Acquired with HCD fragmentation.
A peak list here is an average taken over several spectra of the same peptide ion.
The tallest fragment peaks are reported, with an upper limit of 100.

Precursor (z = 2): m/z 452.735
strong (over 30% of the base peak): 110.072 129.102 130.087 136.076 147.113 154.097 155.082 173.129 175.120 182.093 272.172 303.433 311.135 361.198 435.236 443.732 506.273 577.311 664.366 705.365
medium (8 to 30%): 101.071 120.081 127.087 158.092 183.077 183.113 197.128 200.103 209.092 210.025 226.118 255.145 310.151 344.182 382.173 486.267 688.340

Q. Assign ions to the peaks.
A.
y1+	175.120
y5+	577.311
parent-H2O++	443.732
y6+	705.365
y4+	506.273
Y immonium	136.076
b3-NH3+	311.135
y2+	272.172
b2-H2O+	182.093
y3+	435.236
a1+	101.071
y6-NH3+	688.340
y2-NH3+	255.145
b2+	200.103
b2-NH3+	183.077
b4-NH3+	382.173
b3-H2O+	310.151
y1-NH3+	158.092

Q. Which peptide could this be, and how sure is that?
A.
1) QAQAAYPR, confident

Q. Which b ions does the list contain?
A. b2.